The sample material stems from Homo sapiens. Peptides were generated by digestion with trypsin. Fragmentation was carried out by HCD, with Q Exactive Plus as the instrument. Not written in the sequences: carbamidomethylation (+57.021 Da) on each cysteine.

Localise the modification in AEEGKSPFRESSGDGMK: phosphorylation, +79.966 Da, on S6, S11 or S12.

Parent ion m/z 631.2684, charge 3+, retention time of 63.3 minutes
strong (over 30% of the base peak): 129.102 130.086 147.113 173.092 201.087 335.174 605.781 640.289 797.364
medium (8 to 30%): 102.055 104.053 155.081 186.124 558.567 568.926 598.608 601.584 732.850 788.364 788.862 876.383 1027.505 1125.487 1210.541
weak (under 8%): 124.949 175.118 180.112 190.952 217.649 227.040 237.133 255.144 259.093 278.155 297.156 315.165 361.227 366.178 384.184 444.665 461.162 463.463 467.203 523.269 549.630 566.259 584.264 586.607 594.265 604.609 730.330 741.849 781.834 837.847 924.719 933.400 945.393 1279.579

Fits S6, not S11: y11++ at 605.781 and y11 at 1210.541. The ions y6 at 594.265, y11++ at 605.781 and y11 at 1210.541 fit S6 and not S12. The residue carrying it is S6: AEEGKS[Phospho]PFRESSGDGMK.

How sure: very strong, 99%
Peak labels: [(147.11, "y1 +K"), (278.16, "y2 +M"), (335.17, "y3 +G"), (594.27, "y6 +SGD"), (1210.54, "y11"), (605.78, "y11++"), (781.83, "y14++ +GKS[Phospho]"), (201.09, "b2 +AE"), (129.10, "y1-H2O"), (130.09, "y1-NH3"), (1279.58, "y12-H3PO4"), (640.29, "y12-H3PO4++"), (732.85, "y14-H3PO4++"), (797.36, "y15-H3PO4++"), (837.85, "y15-NH3++"), (584.26, "b6-H3PO4"), (730.33, "b14-H3PO4++"), (173.09, "a2"), (598.61, "precursor-H3PO4+++"), (186.12, "internal GK"), (259.09, "internal EE"), (297.16, "internal EGK-H2O"), (315.17, "internal EGK"), (102.06, "imm(E)"), (104.05, "imm(M)")]